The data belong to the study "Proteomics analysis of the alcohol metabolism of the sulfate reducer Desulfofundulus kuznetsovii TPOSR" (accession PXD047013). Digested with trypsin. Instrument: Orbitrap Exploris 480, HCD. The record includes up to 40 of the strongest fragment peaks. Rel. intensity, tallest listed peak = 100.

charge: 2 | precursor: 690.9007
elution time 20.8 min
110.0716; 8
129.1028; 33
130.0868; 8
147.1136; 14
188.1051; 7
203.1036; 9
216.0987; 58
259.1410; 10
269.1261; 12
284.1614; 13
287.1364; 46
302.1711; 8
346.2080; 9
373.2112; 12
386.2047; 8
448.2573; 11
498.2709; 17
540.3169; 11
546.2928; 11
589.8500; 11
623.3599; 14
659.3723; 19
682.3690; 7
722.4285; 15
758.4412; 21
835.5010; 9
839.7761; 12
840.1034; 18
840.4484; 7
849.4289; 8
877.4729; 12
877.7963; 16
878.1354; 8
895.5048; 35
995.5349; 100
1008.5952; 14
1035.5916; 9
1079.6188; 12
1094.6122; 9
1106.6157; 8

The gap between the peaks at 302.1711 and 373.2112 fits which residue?
The spacing of 71.0401 matches alanine (A), whose residue mass is 71.0371.

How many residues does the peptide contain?
The peptide is 13 residues long.

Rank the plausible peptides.
1) TTVALHVIAEAQK: firm

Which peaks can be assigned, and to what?
m/z 110.0716: imm. H
m/z 129.1028: y1-H2O
m/z 130.0868: y1-NH3
m/z 147.1136: y1
m/z 203.1036: b2
m/z 284.1614: b3-H2O
m/z 302.1711: b3
m/z 346.2080: y3
m/z 373.2112: b4
m/z 448.2573: y8++
m/z 540.3169: y10++
m/z 546.2928: y5
m/z 589.8500: y11++
m/z 623.3599: b6
m/z 659.3723: y6
m/z 722.4285: b7
m/z 758.4412: y7
m/z 835.5010: b8
m/z 877.4729: y8-H2O
m/z 895.5048: y8
m/z 1008.5952: y9
m/z 1035.5916: b10
m/z 1079.6188: y10
m/z 1106.6157: b11

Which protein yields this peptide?
Protein RecA (recA, A0A6N7IRE1, Desulfofundulus thermobenzoicus), residues 78 to 90; it is shared, with other genes numbering 1.